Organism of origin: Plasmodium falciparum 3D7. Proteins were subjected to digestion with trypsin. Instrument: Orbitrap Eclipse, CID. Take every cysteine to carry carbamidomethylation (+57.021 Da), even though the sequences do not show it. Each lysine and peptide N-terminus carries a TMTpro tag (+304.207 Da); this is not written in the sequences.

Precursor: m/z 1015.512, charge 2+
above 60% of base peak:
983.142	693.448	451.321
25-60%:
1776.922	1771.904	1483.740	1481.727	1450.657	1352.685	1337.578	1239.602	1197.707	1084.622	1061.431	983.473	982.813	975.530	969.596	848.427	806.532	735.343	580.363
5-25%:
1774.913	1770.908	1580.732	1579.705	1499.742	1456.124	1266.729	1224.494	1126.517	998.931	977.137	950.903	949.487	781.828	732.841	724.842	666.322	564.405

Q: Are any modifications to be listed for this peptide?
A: Yes, specifically phosphorylation on S4.

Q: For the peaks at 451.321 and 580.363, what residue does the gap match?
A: Observed 129.042, residue mass 129.043, matched to glutamate (E).

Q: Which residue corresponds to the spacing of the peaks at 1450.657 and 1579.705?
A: Gap 129.048: glutamate (E), residue mass 129.043.

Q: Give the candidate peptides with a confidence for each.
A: SCNS(ph)IDYIIEK
Reliability: 98%
Other possibilities: none

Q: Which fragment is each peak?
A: 451.321 -> y1, 580.363 -> y2, 693.448 -> y3, 806.532 -> y4, 969.596 -> y5, 1084.622 -> y6, 1197.707 -> y7, 666.322 -> b3, 1061.431 -> b6, 1224.494 -> b7, 1337.578 -> b8, 1450.657 -> b9, 1579.705 -> b10, 1266.729 -> y8-H3PO4, 735.343 -> b4-H3PO4, 848.427 -> b5-H3PO4, 1126.517 -> b7-H3PO4, 1239.602 -> b8-H3PO4, 1352.685 -> b9-H3PO4, 1481.727 -> b10-H3PO4

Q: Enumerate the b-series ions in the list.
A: b3, b6, b7, b8, b9 and b10.